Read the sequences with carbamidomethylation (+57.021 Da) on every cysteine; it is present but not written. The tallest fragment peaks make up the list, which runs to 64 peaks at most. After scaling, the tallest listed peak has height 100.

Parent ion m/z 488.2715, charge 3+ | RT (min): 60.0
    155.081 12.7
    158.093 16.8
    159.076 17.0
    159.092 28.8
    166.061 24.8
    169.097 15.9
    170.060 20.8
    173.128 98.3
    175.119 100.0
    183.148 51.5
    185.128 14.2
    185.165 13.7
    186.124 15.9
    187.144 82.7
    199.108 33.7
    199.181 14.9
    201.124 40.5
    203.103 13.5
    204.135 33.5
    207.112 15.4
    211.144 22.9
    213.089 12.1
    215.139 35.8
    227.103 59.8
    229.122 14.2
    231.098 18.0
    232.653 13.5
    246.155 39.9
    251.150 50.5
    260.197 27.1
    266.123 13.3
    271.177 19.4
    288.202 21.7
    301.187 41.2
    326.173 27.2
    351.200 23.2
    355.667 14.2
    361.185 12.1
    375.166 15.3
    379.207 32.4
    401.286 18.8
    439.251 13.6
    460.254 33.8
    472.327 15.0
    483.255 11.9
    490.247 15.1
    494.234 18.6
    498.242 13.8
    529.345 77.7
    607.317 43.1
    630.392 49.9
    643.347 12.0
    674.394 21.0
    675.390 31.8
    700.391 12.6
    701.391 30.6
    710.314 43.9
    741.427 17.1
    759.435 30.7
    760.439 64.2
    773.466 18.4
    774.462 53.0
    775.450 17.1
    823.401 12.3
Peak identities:
mz,ion
158.093,y1-NH3
175.119,y1
251.150,b2
271.177,y2-NH3
288.202,y2
326.173,internal-IDP
379.207,b3
401.286,y3
472.327,y4
494.234,internal-HQID
529.345,y5
607.317,b5
630.392,y6
741.427,y7-H2O
759.435,y7
Rank 1: IHQIDPETGAILR (99%)
PTMs: none
Share of listed intensity explained: 29%
Bond coverage: 10 of 12
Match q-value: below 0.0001
Stretches of unproven order: I1-H2, I4-D5

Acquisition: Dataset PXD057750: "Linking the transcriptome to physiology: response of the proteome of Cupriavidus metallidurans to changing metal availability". Sampled organism(s): Cupriavidus metallidurans CH34. Proteolysis was carried out with trypsin. The fragmentation method was HCD, and the measurements were made on Orbitrap Exploris 480.